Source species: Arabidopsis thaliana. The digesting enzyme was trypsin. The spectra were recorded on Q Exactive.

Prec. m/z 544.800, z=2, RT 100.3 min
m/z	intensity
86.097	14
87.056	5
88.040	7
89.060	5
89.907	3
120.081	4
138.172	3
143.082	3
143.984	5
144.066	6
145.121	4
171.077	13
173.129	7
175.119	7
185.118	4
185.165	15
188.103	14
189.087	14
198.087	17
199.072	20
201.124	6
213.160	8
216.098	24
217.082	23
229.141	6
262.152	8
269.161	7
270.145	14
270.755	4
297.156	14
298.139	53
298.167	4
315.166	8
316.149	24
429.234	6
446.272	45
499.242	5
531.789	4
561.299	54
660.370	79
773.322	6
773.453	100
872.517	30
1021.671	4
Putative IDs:
1. N(deam)TVLVDALSR (prob. 0.98)
Chemical formula: C46H81N13O17 | Share of listed intensity explained: 74% | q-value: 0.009
Peak assignments: 175.12 -> y1, 262.15 -> y2, 446.27 -> y4, 561.30 -> y5, 660.37 -> y6, 773.45 -> y7, 872.52 -> y8, 217.08 -> b2, 316.15 -> b3, 429.23 -> b4, 199.07 -> b2-H2O, 298.14 -> b3-H2O, 88.04 -> a1, 189.09 -> a2, 173.13 -> TV-CO internal, 185.17 -> VL-CO internal, 201.12 -> TV internal, 213.16 -> VL internal, 86.10 -> Imm-L/I